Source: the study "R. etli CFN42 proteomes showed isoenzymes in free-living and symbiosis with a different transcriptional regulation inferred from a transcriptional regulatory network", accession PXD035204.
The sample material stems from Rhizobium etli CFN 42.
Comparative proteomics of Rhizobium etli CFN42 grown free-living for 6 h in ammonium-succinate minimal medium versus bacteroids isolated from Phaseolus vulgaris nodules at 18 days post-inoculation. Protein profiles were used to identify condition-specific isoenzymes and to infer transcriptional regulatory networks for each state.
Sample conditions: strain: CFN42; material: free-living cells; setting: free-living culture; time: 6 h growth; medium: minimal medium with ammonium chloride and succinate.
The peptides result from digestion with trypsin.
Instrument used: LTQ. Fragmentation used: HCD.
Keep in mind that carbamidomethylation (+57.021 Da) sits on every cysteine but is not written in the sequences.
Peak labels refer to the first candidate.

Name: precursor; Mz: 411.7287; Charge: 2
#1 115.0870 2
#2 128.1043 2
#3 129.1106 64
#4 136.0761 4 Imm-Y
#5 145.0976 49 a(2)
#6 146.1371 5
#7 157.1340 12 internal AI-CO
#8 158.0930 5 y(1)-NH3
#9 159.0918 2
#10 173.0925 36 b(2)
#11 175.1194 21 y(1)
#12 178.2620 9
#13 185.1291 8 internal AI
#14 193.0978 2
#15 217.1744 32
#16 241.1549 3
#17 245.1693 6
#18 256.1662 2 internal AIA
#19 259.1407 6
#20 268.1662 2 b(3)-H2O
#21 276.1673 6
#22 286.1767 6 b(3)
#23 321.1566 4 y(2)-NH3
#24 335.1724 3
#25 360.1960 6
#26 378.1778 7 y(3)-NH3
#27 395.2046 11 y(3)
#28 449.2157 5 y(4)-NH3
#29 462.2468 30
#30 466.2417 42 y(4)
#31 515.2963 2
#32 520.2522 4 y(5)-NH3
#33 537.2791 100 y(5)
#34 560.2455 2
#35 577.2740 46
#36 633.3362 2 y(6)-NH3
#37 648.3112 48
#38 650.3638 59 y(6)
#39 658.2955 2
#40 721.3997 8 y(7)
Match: TAIAAGYR [99%]
Precursor error: +4.0 ppm | Cleavages seen: 6 of 7 | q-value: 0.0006 | Protein's organism: Rhizobium etli | Observed mass: 821.443 Da | Order not shown by the fragments: G6-Y7